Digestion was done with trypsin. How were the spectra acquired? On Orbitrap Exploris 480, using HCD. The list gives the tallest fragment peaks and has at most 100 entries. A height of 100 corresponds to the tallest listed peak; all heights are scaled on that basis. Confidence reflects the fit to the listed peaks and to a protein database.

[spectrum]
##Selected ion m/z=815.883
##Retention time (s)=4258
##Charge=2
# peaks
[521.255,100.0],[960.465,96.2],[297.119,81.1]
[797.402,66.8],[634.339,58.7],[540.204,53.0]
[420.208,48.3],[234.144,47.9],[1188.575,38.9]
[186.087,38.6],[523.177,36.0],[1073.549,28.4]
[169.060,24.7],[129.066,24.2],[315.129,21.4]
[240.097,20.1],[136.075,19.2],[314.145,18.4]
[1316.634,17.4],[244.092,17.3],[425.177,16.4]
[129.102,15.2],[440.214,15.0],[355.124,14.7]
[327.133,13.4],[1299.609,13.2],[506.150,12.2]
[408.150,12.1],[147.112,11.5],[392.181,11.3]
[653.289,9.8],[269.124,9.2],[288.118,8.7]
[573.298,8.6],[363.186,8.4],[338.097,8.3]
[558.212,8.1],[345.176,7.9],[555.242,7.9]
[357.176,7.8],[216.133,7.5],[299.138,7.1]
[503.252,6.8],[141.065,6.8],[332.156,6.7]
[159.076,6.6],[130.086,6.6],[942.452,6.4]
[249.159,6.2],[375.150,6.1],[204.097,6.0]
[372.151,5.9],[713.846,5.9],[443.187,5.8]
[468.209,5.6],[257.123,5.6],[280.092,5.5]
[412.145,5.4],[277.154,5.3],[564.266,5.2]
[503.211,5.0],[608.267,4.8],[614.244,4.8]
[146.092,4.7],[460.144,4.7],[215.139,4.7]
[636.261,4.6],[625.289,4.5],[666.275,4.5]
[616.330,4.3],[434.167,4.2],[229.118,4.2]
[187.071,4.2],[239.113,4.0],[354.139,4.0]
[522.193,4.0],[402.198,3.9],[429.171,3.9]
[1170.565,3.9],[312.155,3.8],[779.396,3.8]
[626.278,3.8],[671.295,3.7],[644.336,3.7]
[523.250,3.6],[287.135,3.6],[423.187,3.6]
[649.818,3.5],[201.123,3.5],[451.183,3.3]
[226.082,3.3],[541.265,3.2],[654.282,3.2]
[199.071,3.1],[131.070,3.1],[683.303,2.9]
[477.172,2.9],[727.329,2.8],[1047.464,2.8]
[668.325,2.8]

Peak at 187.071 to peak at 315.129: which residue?
The peaks are 128.058 apart, matching glutamine (Q) with residue mass 128.059.

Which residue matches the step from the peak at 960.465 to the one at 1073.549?
The gap comes to 113.084. The residue that fits is leucine or isoleucine (L/I), residue mass 113.084.

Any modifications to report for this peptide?
Modifications to report: none.

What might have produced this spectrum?
EGQQDIYYITGESK
ID confidence: near certain, 99%

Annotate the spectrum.
y1-H2O+ at 129.10, y1-NH3+ at 130.09, Y immonium at 136.08, y1+ at 147.11, a2+ at 159.08, b2-H2O+ at 169.06, internal-GQ at 186.09, b2+ at 187.07, internal-DI-CO at 201.12, internal-IT at 215.14, y2-H2O+ at 216.13, internal-DI at 229.12, y2+ at 234.14, internal-QD at 244.09, internal-IY-CO at 249.16, internal-QQ at 257.12, internal-IY at 277.15, a3+ at 287.14, internal-TGE at 288.12, b3-H2O+ at 297.12, internal-YY-CO at 299.14, internal-GQQ at 314.15, b3+ at 315.13, internal-YY at 327.13, y3-H2O+ at 345.18, internal-QDI at 357.18, y3+ at 363.19, internal-QQD at 372.15, internal-TGES at 375.15, internal-DIY at 392.18, y4-H2O+ at 402.20, y4+ at 420.21, b4-H2O+ at 425.18, internal-GQQD at 429.17, internal-IYY at 440.21, b4+ at 443.19, y5+ at 521.26, b5-H2O+ at 540.20, internal-YYIT at 541.27, internal-DIYY at 555.24, b5+ at 558.21, y6-H2O+ at 616.33, y6+ at 634.34, y11-H2O++ at 649.82, b6-H2O+ at 653.29, b6+ at 671.30, y12-H2O++ at 713.85, y7-H2O+ at 779.40, y7+ at 797.40, y8-H2O+ at 942.45, y8+ at 960.47, y9+ at 1073.55, y10-H2O+ at 1170.57, y10+ at 1188.58, y11-NH3+ at 1299.61, y11+ at 1316.63

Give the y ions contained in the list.
y1, y2, y3, y4, y5, y6, y7, y8, y9, y10 and y11.